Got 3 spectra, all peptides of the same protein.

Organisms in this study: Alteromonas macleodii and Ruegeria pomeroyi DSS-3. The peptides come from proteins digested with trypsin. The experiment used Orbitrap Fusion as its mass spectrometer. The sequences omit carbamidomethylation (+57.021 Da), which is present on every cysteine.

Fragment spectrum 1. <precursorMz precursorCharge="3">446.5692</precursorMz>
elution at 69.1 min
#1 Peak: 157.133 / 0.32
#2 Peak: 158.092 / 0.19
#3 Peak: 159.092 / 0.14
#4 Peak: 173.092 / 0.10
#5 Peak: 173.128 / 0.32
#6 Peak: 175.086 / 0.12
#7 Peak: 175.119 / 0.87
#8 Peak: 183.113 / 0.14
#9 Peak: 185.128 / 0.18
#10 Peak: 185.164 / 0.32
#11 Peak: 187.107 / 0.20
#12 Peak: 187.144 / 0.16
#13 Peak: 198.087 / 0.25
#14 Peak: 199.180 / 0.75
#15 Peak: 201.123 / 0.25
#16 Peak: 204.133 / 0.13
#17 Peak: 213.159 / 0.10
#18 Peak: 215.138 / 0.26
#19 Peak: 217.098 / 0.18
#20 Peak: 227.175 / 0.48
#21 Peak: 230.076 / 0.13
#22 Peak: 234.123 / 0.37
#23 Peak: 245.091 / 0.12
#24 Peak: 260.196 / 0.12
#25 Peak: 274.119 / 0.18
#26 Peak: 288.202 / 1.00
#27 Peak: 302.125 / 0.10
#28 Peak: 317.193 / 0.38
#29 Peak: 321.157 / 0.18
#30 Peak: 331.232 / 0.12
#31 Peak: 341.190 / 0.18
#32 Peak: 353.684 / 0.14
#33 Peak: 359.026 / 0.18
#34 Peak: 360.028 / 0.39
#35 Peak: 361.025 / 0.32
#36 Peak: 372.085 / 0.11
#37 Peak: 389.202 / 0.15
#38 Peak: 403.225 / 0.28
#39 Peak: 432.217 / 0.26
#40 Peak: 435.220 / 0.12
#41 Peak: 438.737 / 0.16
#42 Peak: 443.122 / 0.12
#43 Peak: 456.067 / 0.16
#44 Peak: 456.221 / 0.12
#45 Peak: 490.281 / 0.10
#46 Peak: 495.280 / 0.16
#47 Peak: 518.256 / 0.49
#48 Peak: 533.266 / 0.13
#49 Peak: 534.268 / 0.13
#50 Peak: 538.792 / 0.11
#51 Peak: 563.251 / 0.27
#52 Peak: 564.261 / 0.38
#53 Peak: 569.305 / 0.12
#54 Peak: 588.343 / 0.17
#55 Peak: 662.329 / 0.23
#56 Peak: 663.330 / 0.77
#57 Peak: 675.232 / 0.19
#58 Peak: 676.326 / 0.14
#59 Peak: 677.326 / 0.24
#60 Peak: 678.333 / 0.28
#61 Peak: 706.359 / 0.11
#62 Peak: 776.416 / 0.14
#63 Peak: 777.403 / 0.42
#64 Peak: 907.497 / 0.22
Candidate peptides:
  NFSIVAHIDHGK: 99%
Peak identities:
#1 Peak: 157.133 / 0.32 (?)
#2 Peak: 158.092 / 0.19 (?)
#3 Peak: 159.092 / 0.14 (?)
#4 Peak: 173.092 / 0.10 (?)
#5 Peak: 173.128 / 0.32 (?)
#6 Peak: 175.086 / 0.12 (?)
#7 Peak: 175.119 / 0.87 (?)
#8 Peak: 183.113 / 0.14 (?)
#9 Peak: 185.128 / 0.18 (?)
#10 Peak: 185.164 / 0.32 (?)
#11 Peak: 187.107 / 0.20 (y2-NH3)
#12 Peak: 187.144 / 0.16 (?)
#13 Peak: 198.087 / 0.25 (?)
#14 Peak: 199.180 / 0.75 (?)
#15 Peak: 201.123 / 0.25 (?)
#16 Peak: 204.133 / 0.13 (y2)
#17 Peak: 213.159 / 0.10 (?)
#18 Peak: 215.138 / 0.26 (?)
#19 Peak: 217.098 / 0.18 (?)
#20 Peak: 227.175 / 0.48 (?)
#21 Peak: 230.076 / 0.13 (?)
#22 Peak: 234.123 / 0.37 (a2)
#23 Peak: 245.091 / 0.12 (b2-NH3)
#24 Peak: 260.196 / 0.12 (?)
#25 Peak: 274.119 / 0.18 (?)
#26 Peak: 288.202 / 1.00 (?)
#27 Peak: 302.125 / 0.10 (?)
#28 Peak: 317.193 / 0.38 (?)
#29 Peak: 321.157 / 0.18 (a3)
#30 Peak: 331.232 / 0.12 (?)
#31 Peak: 341.190 / 0.18 (y3)
#32 Peak: 353.684 / 0.14 (y6^2)
#33 Peak: 359.026 / 0.18 (?)
#34 Peak: 360.028 / 0.39 (?)
#35 Peak: 361.025 / 0.32 (?)
#36 Peak: 372.085 / 0.11 (?)
#37 Peak: 389.202 / 0.15 (y7^2)
#38 Peak: 403.225 / 0.28 (?)
#39 Peak: 432.217 / 0.26 (?)
#40 Peak: 435.220 / 0.12 (?)
#41 Peak: 438.737 / 0.16 (y8^2)
#42 Peak: 443.122 / 0.12 (?)
#43 Peak: 456.067 / 0.16 (?)
#44 Peak: 456.221 / 0.12 (y4)
#45 Peak: 490.281 / 0.10 (?)
#46 Peak: 495.280 / 0.16 (y9^2)
#47 Peak: 518.256 / 0.49 (?)
#48 Peak: 533.266 / 0.13 (?)
#49 Peak: 534.268 / 0.13 (?)
#50 Peak: 538.792 / 0.11 (y10^2)
#51 Peak: 563.251 / 0.27 (?)
#52 Peak: 564.261 / 0.38 (?)
#53 Peak: 569.305 / 0.12 (y5)
#54 Peak: 588.343 / 0.17 (?)
#55 Peak: 662.329 / 0.23 (?)
#56 Peak: 663.330 / 0.77 (?)
#57 Peak: 675.232 / 0.19 (?)
#58 Peak: 676.326 / 0.14 (?)
#59 Peak: 677.326 / 0.24 (?)
#60 Peak: 678.333 / 0.28 (?)
#61 Peak: 706.359 / 0.11 (y6)
#62 Peak: 776.416 / 0.14 (?)
#63 Peak: 777.403 / 0.42 (y7)
#64 Peak: 907.497 / 0.22 (?)

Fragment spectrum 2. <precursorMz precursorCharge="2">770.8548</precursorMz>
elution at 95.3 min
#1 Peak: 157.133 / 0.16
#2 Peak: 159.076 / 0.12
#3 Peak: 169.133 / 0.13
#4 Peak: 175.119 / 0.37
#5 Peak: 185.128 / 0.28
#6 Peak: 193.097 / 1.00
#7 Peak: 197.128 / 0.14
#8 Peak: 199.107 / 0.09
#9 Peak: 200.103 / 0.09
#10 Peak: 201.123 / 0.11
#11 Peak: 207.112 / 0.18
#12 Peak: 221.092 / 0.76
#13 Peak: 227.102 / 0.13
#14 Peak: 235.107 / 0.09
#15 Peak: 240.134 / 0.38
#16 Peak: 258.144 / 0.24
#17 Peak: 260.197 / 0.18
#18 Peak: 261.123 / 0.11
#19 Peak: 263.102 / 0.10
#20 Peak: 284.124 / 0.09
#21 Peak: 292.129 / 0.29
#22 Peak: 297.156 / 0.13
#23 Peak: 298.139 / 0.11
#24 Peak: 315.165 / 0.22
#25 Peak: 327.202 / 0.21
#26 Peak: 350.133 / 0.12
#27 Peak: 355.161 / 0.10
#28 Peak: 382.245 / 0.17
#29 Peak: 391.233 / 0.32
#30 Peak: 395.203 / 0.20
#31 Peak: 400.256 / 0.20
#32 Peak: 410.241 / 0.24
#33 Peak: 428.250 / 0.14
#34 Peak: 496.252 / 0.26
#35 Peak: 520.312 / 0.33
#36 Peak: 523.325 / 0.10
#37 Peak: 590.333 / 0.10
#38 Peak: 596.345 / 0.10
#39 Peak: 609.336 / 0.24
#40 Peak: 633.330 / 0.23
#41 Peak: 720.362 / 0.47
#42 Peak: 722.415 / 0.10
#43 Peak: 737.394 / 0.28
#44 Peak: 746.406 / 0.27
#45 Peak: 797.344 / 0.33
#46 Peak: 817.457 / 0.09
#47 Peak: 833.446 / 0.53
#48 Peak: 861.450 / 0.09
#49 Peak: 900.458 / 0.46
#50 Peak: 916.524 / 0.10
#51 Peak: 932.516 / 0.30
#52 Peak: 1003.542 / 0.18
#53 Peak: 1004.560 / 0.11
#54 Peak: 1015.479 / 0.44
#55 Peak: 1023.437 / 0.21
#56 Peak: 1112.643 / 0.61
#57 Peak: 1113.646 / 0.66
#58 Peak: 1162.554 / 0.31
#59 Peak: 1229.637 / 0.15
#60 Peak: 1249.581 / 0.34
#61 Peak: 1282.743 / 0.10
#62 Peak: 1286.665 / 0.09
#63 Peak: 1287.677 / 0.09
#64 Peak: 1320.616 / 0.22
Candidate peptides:
  GYASFDYQLTGYR: 99%
Peak identities:
#1 Peak: 157.133 / 0.16 (?)
#2 Peak: 159.076 / 0.12 (?)
#3 Peak: 169.133 / 0.13 (?)
#4 Peak: 175.119 / 0.37 (y1)
#5 Peak: 185.128 / 0.28 (?)
#6 Peak: 193.097 / 1.00 (a2)
#7 Peak: 197.128 / 0.14 (?)
#8 Peak: 199.107 / 0.09 (?)
#9 Peak: 200.103 / 0.09 (?)
#10 Peak: 201.123 / 0.11 (?)
#11 Peak: 207.112 / 0.18 (?)
#12 Peak: 221.092 / 0.76 (b2)
#13 Peak: 227.102 / 0.13 (?)
#14 Peak: 235.107 / 0.09 (?)
#15 Peak: 240.134 / 0.38 (?)
#16 Peak: 258.144 / 0.24 (?)
#17 Peak: 260.197 / 0.18 (?)
#18 Peak: 261.123 / 0.11 (?)
#19 Peak: 263.102 / 0.10 (?)
#20 Peak: 284.124 / 0.09 (?)
#21 Peak: 292.129 / 0.29 (b3)
#22 Peak: 297.156 / 0.13 (?)
#23 Peak: 298.139 / 0.11 (?)
#24 Peak: 315.165 / 0.22 (?)
#25 Peak: 327.202 / 0.21 (?)
#26 Peak: 350.133 / 0.12 (int. SFD)
#27 Peak: 355.161 / 0.10 (?)
#28 Peak: 382.245 / 0.17 (?)
#29 Peak: 391.233 / 0.32 (?)
#30 Peak: 395.203 / 0.20 (y3)
#31 Peak: 400.256 / 0.20 (?)
#32 Peak: 410.241 / 0.24 (?)
#33 Peak: 428.250 / 0.14 (?)
#34 Peak: 496.252 / 0.26 (y4)
#35 Peak: 520.312 / 0.33 (?)
#36 Peak: 523.325 / 0.10 (?)
#37 Peak: 590.333 / 0.10 (?)
#38 Peak: 596.345 / 0.10 (?)
#39 Peak: 609.336 / 0.24 (y5)
#40 Peak: 633.330 / 0.23 (?)
#41 Peak: 720.362 / 0.47 (y6-NH3)
#42 Peak: 722.415 / 0.10 (?)
#43 Peak: 737.394 / 0.28 (y6)
#44 Peak: 746.406 / 0.27 (?)
#45 Peak: 797.344 / 0.33 (?)
#46 Peak: 817.457 / 0.09 (?)
#47 Peak: 833.446 / 0.53 (?)
#48 Peak: 861.450 / 0.09 (?)
#49 Peak: 900.458 / 0.46 (y7)
#50 Peak: 916.524 / 0.10 (?)
#51 Peak: 932.516 / 0.30 (?)
#52 Peak: 1003.542 / 0.18 (?)
#53 Peak: 1004.560 / 0.11 (?)
#54 Peak: 1015.479 / 0.44 (y8)
#55 Peak: 1023.437 / 0.21 (?)
#56 Peak: 1112.643 / 0.61 (?)
#57 Peak: 1113.646 / 0.66 (?)
#58 Peak: 1162.554 / 0.31 (y9)
#59 Peak: 1229.637 / 0.15 (?)
#60 Peak: 1249.581 / 0.34 (y10)
#61 Peak: 1282.743 / 0.10 (?)
#62 Peak: 1286.665 / 0.09 (?)
#63 Peak: 1287.677 / 0.09 (?)
#64 Peak: 1320.616 / 0.22 (y11)
Likely co-fragmented peptide: ALAGPEAVLSGSGLSGR, charge 2, m/z 771.42; its peaks: b2 185.128, b5 410.241, y7 633.330, y9 833.446, y10 932.516, y14 1286.665

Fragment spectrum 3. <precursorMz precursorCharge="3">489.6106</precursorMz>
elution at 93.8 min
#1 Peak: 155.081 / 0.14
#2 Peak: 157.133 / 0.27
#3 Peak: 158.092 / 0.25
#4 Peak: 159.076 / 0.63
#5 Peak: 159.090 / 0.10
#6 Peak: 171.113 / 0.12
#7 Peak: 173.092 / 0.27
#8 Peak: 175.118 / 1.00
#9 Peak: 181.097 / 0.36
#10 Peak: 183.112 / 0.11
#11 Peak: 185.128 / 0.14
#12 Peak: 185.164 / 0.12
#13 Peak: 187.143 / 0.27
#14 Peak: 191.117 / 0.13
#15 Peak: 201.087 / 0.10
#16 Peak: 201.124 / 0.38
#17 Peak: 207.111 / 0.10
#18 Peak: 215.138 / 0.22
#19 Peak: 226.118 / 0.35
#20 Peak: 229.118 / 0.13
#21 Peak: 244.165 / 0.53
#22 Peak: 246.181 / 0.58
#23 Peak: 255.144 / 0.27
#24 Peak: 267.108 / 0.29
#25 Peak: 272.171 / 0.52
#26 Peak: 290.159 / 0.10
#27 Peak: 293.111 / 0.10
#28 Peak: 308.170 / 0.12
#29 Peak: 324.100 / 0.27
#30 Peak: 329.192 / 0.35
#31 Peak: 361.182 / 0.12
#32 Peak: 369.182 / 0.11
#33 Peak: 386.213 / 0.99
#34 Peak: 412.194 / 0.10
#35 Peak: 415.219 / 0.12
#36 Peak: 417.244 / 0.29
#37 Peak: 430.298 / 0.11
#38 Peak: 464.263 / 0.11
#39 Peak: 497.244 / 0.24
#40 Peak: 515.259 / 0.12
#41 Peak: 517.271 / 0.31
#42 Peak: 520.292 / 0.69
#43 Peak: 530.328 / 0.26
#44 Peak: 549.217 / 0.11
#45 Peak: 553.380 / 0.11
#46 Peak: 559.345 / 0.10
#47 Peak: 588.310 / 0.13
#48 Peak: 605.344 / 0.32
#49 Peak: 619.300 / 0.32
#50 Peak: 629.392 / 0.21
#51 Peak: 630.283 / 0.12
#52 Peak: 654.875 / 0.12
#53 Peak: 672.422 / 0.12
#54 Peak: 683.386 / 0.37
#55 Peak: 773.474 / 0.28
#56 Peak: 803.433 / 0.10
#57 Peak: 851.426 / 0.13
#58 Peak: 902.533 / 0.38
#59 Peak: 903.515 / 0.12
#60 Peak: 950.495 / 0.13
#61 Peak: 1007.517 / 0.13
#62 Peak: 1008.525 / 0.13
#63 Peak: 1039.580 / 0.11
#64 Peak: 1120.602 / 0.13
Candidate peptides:
  TGVGIHETLEAIVK: 99%
Peak identities:
#1 Peak: 155.081 / 0.14 (?)
#2 Peak: 157.133 / 0.27 (?)
#3 Peak: 158.092 / 0.25 (?)
#4 Peak: 159.076 / 0.63 (b2)
#5 Peak: 159.090 / 0.10 (?)
#6 Peak: 171.113 / 0.12 (?)
#7 Peak: 173.092 / 0.27 (?)
#8 Peak: 175.118 / 1.00 (?)
#9 Peak: 181.097 / 0.36 (?)
#10 Peak: 183.112 / 0.11 (?)
#11 Peak: 185.128 / 0.14 (?)
#12 Peak: 185.164 / 0.12 (?)
#13 Peak: 187.143 / 0.27 (?)
#14 Peak: 191.117 / 0.13 (?)
#15 Peak: 201.087 / 0.10 (?)
#16 Peak: 201.124 / 0.38 (?)
#17 Peak: 207.111 / 0.10 (?)
#18 Peak: 215.138 / 0.22 (?)
#19 Peak: 226.118 / 0.35 (?)
#20 Peak: 229.118 / 0.13 (?)
#21 Peak: 244.165 / 0.53 (?)
#22 Peak: 246.181 / 0.58 (y2)
#23 Peak: 255.144 / 0.27 (?)
#24 Peak: 267.108 / 0.29 (?)
#25 Peak: 272.171 / 0.52 (?)
#26 Peak: 290.159 / 0.10 (?)
#27 Peak: 293.111 / 0.10 (?)
#28 Peak: 308.170 / 0.12 (int. GIH)
#29 Peak: 324.100 / 0.27 (?)
#30 Peak: 329.192 / 0.35 (?)
#31 Peak: 361.182 / 0.12 (?)
#32 Peak: 369.182 / 0.11 (?)
#33 Peak: 386.213 / 0.99 (?)
#34 Peak: 412.194 / 0.10 (?)
#35 Peak: 415.219 / 0.12 (int. TLEA)
#36 Peak: 417.244 / 0.29 (?)
#37 Peak: 430.298 / 0.11 (y4)
#38 Peak: 464.263 / 0.11 (?)
#39 Peak: 497.244 / 0.24 (?)
#40 Peak: 515.259 / 0.12 (?)
#41 Peak: 517.271 / 0.31 (?)
#42 Peak: 520.292 / 0.69 (y9^2)
#43 Peak: 530.328 / 0.26 (?)
#44 Peak: 549.217 / 0.11 (?)
#45 Peak: 553.380 / 0.11 (?)
#46 Peak: 559.345 / 0.10 (y5)
#47 Peak: 588.310 / 0.13 (?)
#48 Peak: 605.344 / 0.32 (y11^2)
#49 Peak: 619.300 / 0.32 (?)
#50 Peak: 629.392 / 0.21 (?)
#51 Peak: 630.283 / 0.12 (?)
#52 Peak: 654.875 / 0.12 (y12^2)
#53 Peak: 672.422 / 0.12 (y6)
#54 Peak: 683.386 / 0.37 (y13^2)
#55 Peak: 773.474 / 0.28 (y7)
#56 Peak: 803.433 / 0.10 (?)
#57 Peak: 851.426 / 0.13 (?)
#58 Peak: 902.533 / 0.38 (y8)
#59 Peak: 903.515 / 0.12 (?)
#60 Peak: 950.495 / 0.13 (?)
#61 Peak: 1007.517 / 0.13 (?)
#62 Peak: 1008.525 / 0.13 (?)
#63 Peak: 1039.580 / 0.11 (y9)
#64 Peak: 1120.602 / 0.13 (?)

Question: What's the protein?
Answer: Elongation factor 4 (lepA, Q5LUS0, Ruegeria pomeroyi).

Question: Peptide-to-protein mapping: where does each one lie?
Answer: NFSIVAHIDHGK (9-20), TGVGIHETLEAIVK (168-181), GYASFDYQLTGYR (467-479).

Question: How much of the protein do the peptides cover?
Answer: The protein has 599 residues and they cover 39 of them (7%).